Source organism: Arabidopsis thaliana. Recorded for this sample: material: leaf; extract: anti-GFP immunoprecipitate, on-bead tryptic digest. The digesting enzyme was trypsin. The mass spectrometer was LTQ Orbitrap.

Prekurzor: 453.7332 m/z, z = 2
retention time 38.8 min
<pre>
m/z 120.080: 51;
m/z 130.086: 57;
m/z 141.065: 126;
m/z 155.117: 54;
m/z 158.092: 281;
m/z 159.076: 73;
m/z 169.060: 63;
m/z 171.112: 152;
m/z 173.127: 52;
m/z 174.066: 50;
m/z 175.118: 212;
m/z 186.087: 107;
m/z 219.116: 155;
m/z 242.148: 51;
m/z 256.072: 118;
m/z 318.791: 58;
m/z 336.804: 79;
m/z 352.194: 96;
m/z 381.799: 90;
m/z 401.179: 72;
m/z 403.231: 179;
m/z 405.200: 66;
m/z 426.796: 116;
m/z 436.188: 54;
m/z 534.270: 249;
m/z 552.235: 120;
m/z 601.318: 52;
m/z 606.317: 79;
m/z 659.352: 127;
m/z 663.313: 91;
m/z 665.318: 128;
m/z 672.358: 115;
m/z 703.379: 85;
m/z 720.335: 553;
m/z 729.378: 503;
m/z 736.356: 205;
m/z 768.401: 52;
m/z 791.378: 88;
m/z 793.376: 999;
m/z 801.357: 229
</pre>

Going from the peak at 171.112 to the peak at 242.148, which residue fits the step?
The gap amounts to 71.036; the matching residue is alanine (A) at residue mass 71.037.

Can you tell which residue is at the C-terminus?
K = lysine.

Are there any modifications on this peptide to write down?
Yes: oxidation on M5.

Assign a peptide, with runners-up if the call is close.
{"IGALM[Oxidation]EEK": "near certain"}

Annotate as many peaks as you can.
  405.200 y3
  552.235 y4
  665.318 y5
  736.356 y6
  793.376 y7
  171.112 b2
  242.148 b3
  130.086 y1-NH3
  601.318 y5-CH4SO
  672.358 y6-CH4SO
  729.378 y7-CH4SO
Probably mixed in: NAGEMLDR, 2+, precursor 453.21. Ions: y1 175.118, b2 186.087, y3 403.231, y4 534.270, y5 663.313, y6 720.335, y7 791.378